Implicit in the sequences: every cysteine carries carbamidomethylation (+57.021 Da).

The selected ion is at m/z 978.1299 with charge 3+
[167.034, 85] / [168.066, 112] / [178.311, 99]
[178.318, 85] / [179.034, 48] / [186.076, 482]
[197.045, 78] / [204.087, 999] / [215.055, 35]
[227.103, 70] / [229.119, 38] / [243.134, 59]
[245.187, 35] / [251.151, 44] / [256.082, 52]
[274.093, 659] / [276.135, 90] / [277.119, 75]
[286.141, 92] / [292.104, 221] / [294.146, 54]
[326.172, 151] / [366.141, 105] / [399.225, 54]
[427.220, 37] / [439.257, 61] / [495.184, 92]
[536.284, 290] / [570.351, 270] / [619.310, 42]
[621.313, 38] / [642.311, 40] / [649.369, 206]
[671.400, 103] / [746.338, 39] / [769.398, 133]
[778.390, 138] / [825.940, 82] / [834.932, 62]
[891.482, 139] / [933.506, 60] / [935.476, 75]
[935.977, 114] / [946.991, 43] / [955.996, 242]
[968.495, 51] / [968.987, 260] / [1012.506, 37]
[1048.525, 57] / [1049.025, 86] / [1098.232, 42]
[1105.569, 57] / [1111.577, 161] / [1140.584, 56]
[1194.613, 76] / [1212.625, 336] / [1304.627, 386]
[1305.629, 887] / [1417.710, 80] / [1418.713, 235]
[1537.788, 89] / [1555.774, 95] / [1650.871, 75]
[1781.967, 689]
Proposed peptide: no confident match
Measured neutral mass: 2931.368 Da

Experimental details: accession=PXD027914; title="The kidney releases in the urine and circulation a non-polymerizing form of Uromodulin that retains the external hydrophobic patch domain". Species of origin: Homo sapiens. Conditions of this sample: method: Orbitrap Fusion Lumos, chymotrypsin digest, EThcD. Enzymatic digestion was performed using chymotrypsin. Fragmented by HCD.